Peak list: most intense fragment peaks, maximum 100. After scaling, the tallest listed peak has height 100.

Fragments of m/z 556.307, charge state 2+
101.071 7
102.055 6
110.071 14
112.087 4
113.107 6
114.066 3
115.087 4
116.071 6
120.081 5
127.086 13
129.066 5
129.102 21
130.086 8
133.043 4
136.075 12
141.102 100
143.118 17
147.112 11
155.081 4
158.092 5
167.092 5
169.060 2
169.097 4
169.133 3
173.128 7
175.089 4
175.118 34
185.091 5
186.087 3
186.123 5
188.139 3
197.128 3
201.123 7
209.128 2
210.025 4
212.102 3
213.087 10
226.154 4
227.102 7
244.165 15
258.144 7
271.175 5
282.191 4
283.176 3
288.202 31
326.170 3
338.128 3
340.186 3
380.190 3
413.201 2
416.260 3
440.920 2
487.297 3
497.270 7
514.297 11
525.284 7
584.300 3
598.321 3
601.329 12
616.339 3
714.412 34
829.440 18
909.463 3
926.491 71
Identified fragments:
| m/z | ion |
|---|---|
| 102.055 | Imm-E |
| 112.087 | Imm-R-NH3 |
| 158.092 | y1-NH3 |
| 175.118 | y1 |
| 186.123 | b1 |
| 271.175 | y2-NH3 |
| 283.176 | b2 |
| 288.202 | y2 |
| 326.170 | int PDL |
| 340.186 | int PEL |
| 380.190 | b3-H2O |
| 413.201 | int PDLS |
| 497.270 | y4-NH3 |
| 514.297 | y4 |
| 584.300 | y5-NH3 |
| 598.321 | b5 |
| 601.329 | y5 |
| 714.412 | y6 |
| 829.440 | y7 |
| 909.463 | y8-NH3 |
| 926.491 | y8 |
ID: (cam)-KPDLSPELR, probability 75% or K(cam)PDLSPELR, probability 15%
Localization is not certain.
Source protein: Alpha-1-acid glycoprotein (Orm1, P02764)
Location: 148-156
Species: Rattus norvegicus

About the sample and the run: Derived from Rattus norvegicus. Sample details: method: nanoLC-MS/MS, data-dependent acquisition, label-free. Proteins were digested with trypsin.